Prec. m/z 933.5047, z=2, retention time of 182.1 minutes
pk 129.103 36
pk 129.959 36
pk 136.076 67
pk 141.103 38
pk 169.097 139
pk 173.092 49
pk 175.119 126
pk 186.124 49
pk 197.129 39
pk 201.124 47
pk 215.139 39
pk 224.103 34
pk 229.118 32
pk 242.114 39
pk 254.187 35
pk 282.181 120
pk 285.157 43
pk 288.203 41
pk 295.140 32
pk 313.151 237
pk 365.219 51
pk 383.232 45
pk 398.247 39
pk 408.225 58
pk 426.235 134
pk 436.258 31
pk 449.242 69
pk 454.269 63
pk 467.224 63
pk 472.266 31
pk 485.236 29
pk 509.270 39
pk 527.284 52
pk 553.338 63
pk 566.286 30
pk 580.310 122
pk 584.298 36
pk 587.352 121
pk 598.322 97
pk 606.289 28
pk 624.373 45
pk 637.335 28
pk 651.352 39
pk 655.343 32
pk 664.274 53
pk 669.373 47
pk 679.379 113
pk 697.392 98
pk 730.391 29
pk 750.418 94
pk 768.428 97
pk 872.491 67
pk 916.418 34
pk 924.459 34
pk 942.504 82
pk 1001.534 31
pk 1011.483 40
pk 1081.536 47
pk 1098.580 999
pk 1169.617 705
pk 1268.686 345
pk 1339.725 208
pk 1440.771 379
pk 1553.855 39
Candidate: GSPAITAVAPVEVAAEDIR (confidence 0.99)
PTMs: none | Calculated monoisotopic mass: 1864.9894 Da | Precursor mass error: +2.9 ppm | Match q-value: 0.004
Peak assignments: 141.103 internal PA-CO | 169.097 internal PA | 173.092 internal TA | 175.119 y1 | 197.129 internal PV | 201.124 internal VE-CO | 215.139 internal IT | 224.103 b3-H2O | 229.118 internal VE | 242.114 b3 | 282.181 internal PAI | 285.157 a4 | 288.203 y2 | 295.140 b4-H2O | 313.151 b4 | 383.232 internal PAIT | 408.225 b5-H2O | 426.235 b5 | 454.269 internal PAITA | 509.270 b6-H2O | 527.284 b6 | 553.338 internal PAITAV | 580.310 b7-H2O | 598.322 b7 | 679.379 b8-H2O | 697.392 b8 | 750.418 b9-H2O | 768.428 b9 | 1001.534 y9 | 1098.580 y10 | 1169.617 y11 | 1268.686 y12 | 1339.725 y13 | 1440.771 y14 | 1553.855 y15

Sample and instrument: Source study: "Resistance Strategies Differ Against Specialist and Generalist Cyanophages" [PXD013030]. The sample: organism: Synechococcus; treatment: cyanophage infection. Enzyme: trypsin. Note that the data were acquired on Q Exactive with HCD fragmentation.